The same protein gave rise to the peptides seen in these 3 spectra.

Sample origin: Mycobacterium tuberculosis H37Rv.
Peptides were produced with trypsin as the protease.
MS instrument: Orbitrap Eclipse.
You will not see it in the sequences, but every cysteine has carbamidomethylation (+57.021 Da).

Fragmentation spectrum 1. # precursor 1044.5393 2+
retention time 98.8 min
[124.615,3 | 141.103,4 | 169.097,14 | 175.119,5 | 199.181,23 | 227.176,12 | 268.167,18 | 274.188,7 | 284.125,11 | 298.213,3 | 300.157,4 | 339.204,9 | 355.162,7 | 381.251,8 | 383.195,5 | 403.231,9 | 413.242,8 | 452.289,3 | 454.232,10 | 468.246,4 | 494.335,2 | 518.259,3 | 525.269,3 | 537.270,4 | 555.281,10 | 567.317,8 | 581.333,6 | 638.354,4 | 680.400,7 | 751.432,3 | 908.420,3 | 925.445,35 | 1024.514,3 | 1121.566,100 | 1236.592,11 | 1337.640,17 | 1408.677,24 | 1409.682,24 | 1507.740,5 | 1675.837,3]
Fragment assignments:
175.119: y1 +R
274.188: y2 +V
403.231: y3 +E
518.259: y4 +D
925.445: y7 +PFY
1024.514: y8 +V
1121.566: y9 +P
1236.592: y10 +D
1337.640: y11 +T
1408.677: y12 +A
1507.740: y13 +V
1675.837: y15 +PA
227.176: b2 +LI
298.213: b3 +A
413.242: b4 +D
581.333: b6 +PA
680.400: b7 +V
751.432: b8 +A
908.420: y7-NH3
199.181: a2
141.103: PA-CO internal
169.097: PA internal
268.167: PAV internal
284.125: ADP internal
300.157: IAD internal
339.204: PAVA internal
355.162: ADPA internal
383.195: DPAV internal
555.281: PAVATD internal
1409.682: y12 iso1
Proposed sequence: LIADPAVATDPVPFYDEVR (0.99)

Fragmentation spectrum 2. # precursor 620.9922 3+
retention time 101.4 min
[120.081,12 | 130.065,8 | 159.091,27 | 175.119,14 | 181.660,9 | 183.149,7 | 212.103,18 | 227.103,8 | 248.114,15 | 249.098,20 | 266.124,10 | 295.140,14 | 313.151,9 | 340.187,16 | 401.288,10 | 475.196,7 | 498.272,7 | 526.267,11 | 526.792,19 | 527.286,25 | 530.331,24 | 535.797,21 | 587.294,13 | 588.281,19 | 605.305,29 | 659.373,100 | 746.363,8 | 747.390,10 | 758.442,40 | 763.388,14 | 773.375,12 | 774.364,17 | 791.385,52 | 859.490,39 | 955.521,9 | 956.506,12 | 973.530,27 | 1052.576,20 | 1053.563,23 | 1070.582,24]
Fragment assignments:
175.119: y1 +R
401.288: y3 +IL
530.331: y4 +E
659.373: y5 +E
758.442: y6 +V
859.490: y7 +T
973.530: y8 +N
1070.582: y9 +P
535.797: y9 2+
266.124: b2 +QH
605.305: b5 +PEL
791.385: b6 +W
955.521: y8-H2O
956.506: y8-NH3
1052.576: y9-H2O
1053.563: y9-NH3
526.792: y9-H2O 2+
527.286: y9-NH3 2+
248.114: b2-H2O
249.098: b2-NH3
475.196: b4-NH3
587.294: b5-H2O
588.281: b5-NH3
773.375: b6-H2O
774.364: b6-NH3
763.388: a6
212.103: PN internal
227.103: PE internal
295.140: PNT-H2O internal
313.151: PNT internal
340.187: PEL internal
526.267: PELW internal
159.091: imm(W)
Proposed sequence: QHPELWPNTVEEILR (0.99)

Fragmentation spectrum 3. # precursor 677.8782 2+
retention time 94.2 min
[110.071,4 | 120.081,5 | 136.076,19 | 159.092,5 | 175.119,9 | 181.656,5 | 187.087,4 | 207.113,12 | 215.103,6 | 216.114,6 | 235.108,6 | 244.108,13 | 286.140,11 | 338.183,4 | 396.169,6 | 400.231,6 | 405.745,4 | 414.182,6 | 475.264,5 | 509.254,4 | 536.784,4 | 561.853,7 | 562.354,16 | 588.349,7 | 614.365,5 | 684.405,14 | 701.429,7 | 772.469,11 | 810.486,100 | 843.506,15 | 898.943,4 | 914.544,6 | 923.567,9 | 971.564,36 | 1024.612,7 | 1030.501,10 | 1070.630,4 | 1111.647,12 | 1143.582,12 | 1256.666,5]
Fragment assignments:
175.119: y1 +R
400.231: y4 +GPA
614.365: y6 +TL
810.486: y8 +PV
405.745: y8 2+
923.567: y9 +L
1024.612: y10 +T
1111.647: y11 +S
244.108: b2 +GW
414.182: b4-H2O
216.114: a2
159.092: imm(W)
Proposed sequence: GWSTLPVTLGPAR (0.99)
Another precursor seems to contribute: VDAVGAAALLSAAAR [z=2] - b2 215.103, b3 286.140, y5 475.264, y6 588.349, y7 701.429, y8 772.469, y9 843.506, y10 914.544, y11 971.564, y12 1070.630

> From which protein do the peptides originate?
Putative cytochrome P450 140 (cyp140, P9WPL9).

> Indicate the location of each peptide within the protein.
LIADPAVATDPVPFYDEVR (31-49), QHPELWPNTVEEILR (298-312), GWSTLPVTLGPAR (421-433).

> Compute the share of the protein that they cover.
That is 47 of 438 residues, so 11%.